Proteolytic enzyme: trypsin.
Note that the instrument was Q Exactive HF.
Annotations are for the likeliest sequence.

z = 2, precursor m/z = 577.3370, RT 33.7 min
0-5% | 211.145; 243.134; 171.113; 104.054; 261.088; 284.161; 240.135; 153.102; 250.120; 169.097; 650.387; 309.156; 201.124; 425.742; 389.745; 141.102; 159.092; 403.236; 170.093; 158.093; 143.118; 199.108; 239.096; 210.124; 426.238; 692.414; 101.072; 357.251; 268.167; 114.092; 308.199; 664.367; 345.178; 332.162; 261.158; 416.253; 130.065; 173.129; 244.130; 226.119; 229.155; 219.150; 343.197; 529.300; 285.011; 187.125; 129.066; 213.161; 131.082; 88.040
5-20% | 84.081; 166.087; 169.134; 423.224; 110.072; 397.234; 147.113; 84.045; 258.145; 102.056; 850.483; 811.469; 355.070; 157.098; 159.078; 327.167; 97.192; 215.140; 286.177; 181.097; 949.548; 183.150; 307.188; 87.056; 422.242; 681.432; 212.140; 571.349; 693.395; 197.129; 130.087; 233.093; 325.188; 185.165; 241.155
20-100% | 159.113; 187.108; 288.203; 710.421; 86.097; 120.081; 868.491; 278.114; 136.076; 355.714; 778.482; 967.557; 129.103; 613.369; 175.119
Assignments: 175.119 -> y1 +R | 288.203 -> y2 +I | 613.369 -> y5 +PID | 307.188 -> y5(2+) | 710.421 -> y6 +P | 355.714 -> y6(2+) | 811.469 -> y7 +T | 868.491 -> y8 +G | 967.557 -> y9 +V | 187.108 -> b2 +SV | 286.177 -> b3 +V | 343.197 -> b4 +G | 158.093 -> y1-NH3 | 692.414 -> y6-H2O | 693.395 -> y6-NH3 | 397.234 -> y7-H2O(2+) | 850.483 -> y8-H2O | 425.742 -> y8-H2O(2+) | 949.548 -> y9-H2O | 169.097 -> b2-H2O | 268.167 -> b3-H2O | 325.188 -> b4-H2O | 426.238 -> b5-H2O | 159.113 -> a2 | 129.103 -> int VG-CO | 131.082 -> int GT-CO | 157.098 -> int VG | 159.078 -> int GT | 171.113 -> int TP-CO | 181.097 -> int TP-H2O | 183.150 -> int PI-CO | 199.108 -> int TP | 211.145 -> int PI | 240.135 -> int VGT-H2O | 258.145 -> int VGT | 308.199 -> int PPI | 423.224 -> int PPID | 86.097 -> imm L/I | 88.040 -> imm D
First choice: SVVGTPPIDIR
Confidence: secure, 99%
Formula: C51H88N14O16
Calculated monoisotopic mass: 1152.6503 Da
Precursor mass error: +7.9 ppm
Backbone bonds with an ion: 7 of 10
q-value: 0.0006
Peptide ends: one end was not made by the enzyme